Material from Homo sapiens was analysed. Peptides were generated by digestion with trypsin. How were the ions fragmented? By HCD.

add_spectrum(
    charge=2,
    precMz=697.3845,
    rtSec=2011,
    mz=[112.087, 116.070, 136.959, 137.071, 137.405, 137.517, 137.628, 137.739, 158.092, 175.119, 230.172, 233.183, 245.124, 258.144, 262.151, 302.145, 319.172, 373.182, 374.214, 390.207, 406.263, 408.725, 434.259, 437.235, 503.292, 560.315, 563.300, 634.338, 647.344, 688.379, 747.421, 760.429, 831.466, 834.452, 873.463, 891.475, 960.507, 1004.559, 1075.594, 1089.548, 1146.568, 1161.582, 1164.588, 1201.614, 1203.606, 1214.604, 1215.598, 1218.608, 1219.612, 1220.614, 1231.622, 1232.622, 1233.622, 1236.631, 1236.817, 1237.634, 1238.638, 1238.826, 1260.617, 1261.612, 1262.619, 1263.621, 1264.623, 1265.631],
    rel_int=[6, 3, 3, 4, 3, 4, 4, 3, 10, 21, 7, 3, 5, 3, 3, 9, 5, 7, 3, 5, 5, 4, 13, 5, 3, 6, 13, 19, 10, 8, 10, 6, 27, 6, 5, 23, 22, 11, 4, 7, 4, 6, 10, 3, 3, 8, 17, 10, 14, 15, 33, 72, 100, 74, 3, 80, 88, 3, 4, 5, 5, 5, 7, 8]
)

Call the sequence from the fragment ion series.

Precursor (2+) at m/z 697.3845: neutral mass 1392.754 Da.

Series: y; read from: C-terminus; start: water plus a proton (19.018):
y1 175.119: +156.101 = R
y2 262.151: +87.032 = S
y3 319.172: +57.021 = G
y4 390.207: +71.035 = A
y5 503.292: +113.085 = L/I
y6 560.315: +57.023 = G
y7 647.344: +87.029 = S
y8 760.429: +113.085 = L/I
y9 831.466: +71.037 = A
y10 960.507: +129.041 = E
Final y -> MH+: 433.25 = E with the terminal +304.21

From the N-terminus, the b series, with one proton (1.007) as its origin:
b1 434.259: +433.252 = E with the terminal +304.21
b2 563.300: +129.041 = E
b3 634.338: +71.038 = A
b4 747.421: +113.083 = L/I
b5 834.452: +87.031 = S
b6 891.475: +57.023 = G
b7 1004.559: +113.084 = L/I
b8 1075.594: +71.035 = A
Going from the last b ion to the whole peptide (MH+ minus water): 300.16 = a stretch of undetermined residues

Matched peptide: (tmtpro)-EEALSGLAGSR. Calculated mass: 1392.753 Da. Caveat: nothing in these steps tells L from I.

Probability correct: 99%
Peak annotations: 175.12 = y1 +R; 262.15 = y2 +S; 319.17 = y3 +G; 390.21 = y4 +A; 503.29 = y5 +L; 560.32 = y6 +G; 647.34 = y7 +S; 760.43 = y8 +L; 831.47 = y9 +A; 960.51 = y10 +E; 434.26 = b1 +(tmtpro)-E; 563.30 = b2 +E; 634.34 = b3 +A; 747.42 = b4 +L; 834.45 = b5 +S; 891.48 = b6 +G; 1004.56 = b7 +L; 1075.59 = b8 +A; 158.09 = y1-NH3; 245.12 = y2-NH3; 302.15 = y3-NH3; 373.18 = y4-NH3; 873.46 = b6-H2O; 406.26 = a1; 688.38 = precursor-H2O^2+; 258.14 = int. LSG; 112.09 = imm R-NH3